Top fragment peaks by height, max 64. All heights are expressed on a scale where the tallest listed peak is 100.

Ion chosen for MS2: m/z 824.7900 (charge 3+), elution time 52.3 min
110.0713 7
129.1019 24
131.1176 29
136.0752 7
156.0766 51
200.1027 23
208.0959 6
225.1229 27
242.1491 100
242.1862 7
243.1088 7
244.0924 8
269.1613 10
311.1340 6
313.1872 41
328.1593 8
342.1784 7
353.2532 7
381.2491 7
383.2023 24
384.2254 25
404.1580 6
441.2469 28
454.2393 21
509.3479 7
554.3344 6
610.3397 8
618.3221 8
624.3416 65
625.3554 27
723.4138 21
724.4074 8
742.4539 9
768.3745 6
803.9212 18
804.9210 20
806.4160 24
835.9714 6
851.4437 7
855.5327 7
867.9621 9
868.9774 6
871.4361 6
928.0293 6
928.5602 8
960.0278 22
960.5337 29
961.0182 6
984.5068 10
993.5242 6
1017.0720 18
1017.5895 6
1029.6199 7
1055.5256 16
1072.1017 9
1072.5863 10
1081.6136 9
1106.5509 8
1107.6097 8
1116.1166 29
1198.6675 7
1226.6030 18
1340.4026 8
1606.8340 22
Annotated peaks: 156.0766 y1; 269.1613 y2; 383.2023 y3; 454.2393 y4; 624.3416 y6; 723.4138 y7; 984.5068 y9; 1055.5256 y10; 1226.6030 y12; 1606.8340 y16; 803.9212 y16++; 867.9621 y17++; 960.0278 y19++; 1116.1166 y22++; 242.1491 b2; 313.1872 b3; 441.2469 b4; 554.3344 b5; 625.3554 b6; 835.9714 y17-CH4SO++; 928.0293 y19-CH4SO++; 1072.1017 y21-NH3++; 1107.6097 y22-NH3++; 225.1229 b2-NH3; 200.1027 int. QA; 242.1862 int. LK; 243.1088 int. GNA; 328.1593 int. QAQ; 381.2491 int. PGLI; 384.2254 int. AQLA; 110.0713 Imm-H; 960.5337 y19++ M+1
Sequence: IQAQLALKPGLIGNANM[+15.9949]VGLANLH (probable)
Modified residues: oxidation on M17
Chemical formula: C109H186N32O31S
Precursor error: -8.1 ppm
Share of listed intensity explained: 70%
Backbone bonds with an ion: 16 of 23
Protein: U4/U6 small nuclear ribonucleoprotein Prp3 (PRPF3, O43395)
Residues: 213-236
Organism: Homo sapiens
Neutral mass: 2471.348 Da
Stretches of unproven order: I1-Q2, P9-I12, G13-N14, N16-M17, G19-L20

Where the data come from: Organism: Homo sapiens. Ion dissociation was performed by HCD.